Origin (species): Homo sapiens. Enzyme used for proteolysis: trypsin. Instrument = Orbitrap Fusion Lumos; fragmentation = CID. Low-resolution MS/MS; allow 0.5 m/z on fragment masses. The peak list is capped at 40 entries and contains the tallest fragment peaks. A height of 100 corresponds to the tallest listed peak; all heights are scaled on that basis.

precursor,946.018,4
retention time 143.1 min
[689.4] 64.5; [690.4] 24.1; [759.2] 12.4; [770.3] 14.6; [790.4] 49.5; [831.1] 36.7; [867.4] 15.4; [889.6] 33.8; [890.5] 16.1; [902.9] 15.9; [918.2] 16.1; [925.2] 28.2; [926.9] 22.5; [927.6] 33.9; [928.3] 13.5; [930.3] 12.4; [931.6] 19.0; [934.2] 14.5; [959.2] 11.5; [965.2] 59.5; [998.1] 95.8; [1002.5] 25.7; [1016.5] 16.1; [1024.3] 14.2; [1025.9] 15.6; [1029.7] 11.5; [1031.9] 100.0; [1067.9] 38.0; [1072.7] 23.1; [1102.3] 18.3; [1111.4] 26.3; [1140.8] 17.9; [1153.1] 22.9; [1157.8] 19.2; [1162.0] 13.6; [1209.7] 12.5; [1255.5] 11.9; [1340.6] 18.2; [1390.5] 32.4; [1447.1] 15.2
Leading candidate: [+229.1629]-K[+229.1629]ILGQEGDASYLASEISTWDGVIVTPSEK[+229.1629]
Probability: 90%
Mods: a TMT 6/10/11-plex tag on the N-terminus, a TMT 6/10/11-plex tag on K1 and a TMT 6/10/11-plex tag on K29; Explained intensity: 37%; Bonds covered: 10 of 28; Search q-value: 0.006; From protein: Interleukin enhancer-binding factor 2 (ILF2, Q12905); Location: 328-356; Species: Homo sapiens; Stretches of unproven order: K1-L12, S14-I16, W19-G21, P26-K29
Annotated peaks: 689.4 y(4), 690.4 y(4) iso1, 790.4 y(5), 889.6 y(6), 890.5 y(6) iso1, 902.9 b(13)++, 1002.5 y(7), 1024.3 y(17)++, 1067.9 b(16)++, 1102.3 b(17)-H2O++, 1111.4 b(17)++, 1162.0 b(18)++, 1340.6 b(21)++, 1390.5 b(22)++